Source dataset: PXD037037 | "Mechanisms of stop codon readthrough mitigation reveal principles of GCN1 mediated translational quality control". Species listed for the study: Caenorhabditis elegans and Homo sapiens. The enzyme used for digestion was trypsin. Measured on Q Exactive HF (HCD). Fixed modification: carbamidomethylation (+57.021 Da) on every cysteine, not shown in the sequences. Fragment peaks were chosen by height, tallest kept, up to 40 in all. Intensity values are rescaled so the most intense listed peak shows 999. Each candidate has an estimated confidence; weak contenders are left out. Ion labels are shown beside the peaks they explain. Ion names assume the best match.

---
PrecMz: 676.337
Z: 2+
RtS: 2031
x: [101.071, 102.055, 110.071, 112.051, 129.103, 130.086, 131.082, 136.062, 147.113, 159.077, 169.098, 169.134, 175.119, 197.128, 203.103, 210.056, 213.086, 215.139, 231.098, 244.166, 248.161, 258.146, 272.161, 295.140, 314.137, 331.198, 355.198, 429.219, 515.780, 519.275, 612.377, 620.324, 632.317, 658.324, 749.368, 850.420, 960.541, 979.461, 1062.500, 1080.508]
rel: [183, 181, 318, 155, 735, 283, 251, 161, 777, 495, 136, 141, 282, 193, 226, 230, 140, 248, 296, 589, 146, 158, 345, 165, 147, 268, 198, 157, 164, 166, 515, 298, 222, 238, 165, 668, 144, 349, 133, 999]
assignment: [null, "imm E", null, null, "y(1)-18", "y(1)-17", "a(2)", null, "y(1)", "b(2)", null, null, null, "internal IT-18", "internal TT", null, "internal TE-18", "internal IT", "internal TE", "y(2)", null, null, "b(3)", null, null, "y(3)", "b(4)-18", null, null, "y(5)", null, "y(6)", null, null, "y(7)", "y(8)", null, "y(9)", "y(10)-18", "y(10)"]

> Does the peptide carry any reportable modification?
None.

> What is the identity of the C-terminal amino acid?
K, that is, lysine.

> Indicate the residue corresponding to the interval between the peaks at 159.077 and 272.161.
The distance between the peaks is 113.084, which fits the residue mass of leucine or isoleucine (L/I), 113.084.

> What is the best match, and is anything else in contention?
{"TGITETETTSSPK": "99%"}